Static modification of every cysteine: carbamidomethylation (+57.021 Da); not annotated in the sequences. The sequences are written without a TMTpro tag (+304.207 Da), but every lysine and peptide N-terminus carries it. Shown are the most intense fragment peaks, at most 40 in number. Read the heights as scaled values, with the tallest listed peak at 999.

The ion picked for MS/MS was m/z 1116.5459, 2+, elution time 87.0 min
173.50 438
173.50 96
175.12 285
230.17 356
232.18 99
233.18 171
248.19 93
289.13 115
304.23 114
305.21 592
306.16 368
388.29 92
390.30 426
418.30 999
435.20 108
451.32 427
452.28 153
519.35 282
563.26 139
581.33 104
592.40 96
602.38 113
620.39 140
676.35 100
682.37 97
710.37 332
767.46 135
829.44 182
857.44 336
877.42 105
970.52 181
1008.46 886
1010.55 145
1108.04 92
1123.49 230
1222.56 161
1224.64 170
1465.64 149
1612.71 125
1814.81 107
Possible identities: {"LTTFNEVDMSNIQEMR": 0.99}
Elemental formula: C88[13C]7H155N23[15N]2O32S2; Precursor error: -5.1 ppm; Matched intensity: 65%; Bond coverage: 13 of 15; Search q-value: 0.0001; Protein match: Dihydrolipoyllysine-residue succinyltransferase component of 2-oxoglutarate dehydrogenase complex, mitochondrial (Dlst, Q01205); Order not fixed by the main ion series: N5-E6, S10-N11
Fragment assignments: y(1) 175.12, y(2) 306.16, y(3) 435.20, y(4) 563.26, y(5) 676.35, y(7) 877.42, y(8) 1008.46, y(9) 1123.49, y(10) 1222.56, y(12) 1465.64, y(13) 1612.71, y(15) 1814.81, b(1) 418.30, b(2) 519.35, b(3) 620.39, b(4) 767.46, b(6) 1010.55, b(8) 1224.64, y(2)-NH3 289.13, b(3)-H2O 602.38, a(1) 390.30, a(3) 592.40, precursor-NH3++ 1108.04, whole tag 305.21

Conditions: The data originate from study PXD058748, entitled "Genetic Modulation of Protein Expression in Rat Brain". The sample material stems from Rattus norvegicus. Sample details: material: whole brain. Digest: trypsin. Fragmentation: HCD; instrument: Orbitrap Fusion.